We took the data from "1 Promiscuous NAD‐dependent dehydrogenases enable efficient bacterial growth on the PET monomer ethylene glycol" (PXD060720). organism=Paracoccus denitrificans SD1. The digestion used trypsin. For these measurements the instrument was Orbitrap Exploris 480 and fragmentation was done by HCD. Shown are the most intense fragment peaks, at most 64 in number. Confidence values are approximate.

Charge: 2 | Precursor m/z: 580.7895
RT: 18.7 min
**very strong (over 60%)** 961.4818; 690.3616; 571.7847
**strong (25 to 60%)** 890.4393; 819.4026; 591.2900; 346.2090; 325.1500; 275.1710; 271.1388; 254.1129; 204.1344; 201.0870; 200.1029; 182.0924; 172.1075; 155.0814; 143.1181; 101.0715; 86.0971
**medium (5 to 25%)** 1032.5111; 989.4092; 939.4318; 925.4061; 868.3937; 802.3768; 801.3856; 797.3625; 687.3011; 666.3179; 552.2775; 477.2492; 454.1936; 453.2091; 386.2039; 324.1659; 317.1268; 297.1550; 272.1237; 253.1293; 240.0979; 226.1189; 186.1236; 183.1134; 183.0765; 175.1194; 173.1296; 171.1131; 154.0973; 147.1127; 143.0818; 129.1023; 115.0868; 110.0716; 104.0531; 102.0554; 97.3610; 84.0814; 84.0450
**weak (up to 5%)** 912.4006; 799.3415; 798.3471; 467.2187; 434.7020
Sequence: QAAAEVNMAAGK (firm)
Mods: none; Calculated monoisotopic mass: 1159.5656 Da; Mass error: -1.0 ppm; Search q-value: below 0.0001; Organism: Paracoccus denitrificans
Fragment assignments: Imm-E-H2O at 84.0450; Imm-K-NH3 at 84.0814; a1 at 101.0715; Imm-E at 102.0554; Imm-M at 104.0531; AA-CO internal at 115.0868; y1-H2O at 129.1023; AA internal at 143.0818; y1 at 147.1127; a2 at 172.1075; b2-H2O at 182.0924; b2-NH3 at 183.0765; y2-H2O at 186.1236; b2 at 200.1029; AE internal at 201.0870; y2 at 204.1344; b3-H2O at 253.1293; b3-NH3 at 254.1129; b3 at 271.1388; AAE internal at 272.1237; y3 at 275.1710; NMA internal at 317.1268; b4-H2O at 324.1659; b4-NH3 at 325.1500; y4 at 346.2090; b5-H2O at 453.2091; b5-NH3 at 454.1936; y5 at 477.2492; b6-H2O at 552.2775; prec-H2O²⁺ at 571.7847; y6 at 591.2900; b7-H2O at 666.3179; y7 at 690.3616; b8-H2O at 797.3625; b8-NH3 at 798.3471; y8-H2O at 801.3856; y8-NH3 at 802.3768; y8 at 819.4026; b9-H2O at 868.3937; y9 at 890.4393; b10-H2O at 939.4318; y10 at 961.4818; y11 at 1032.5111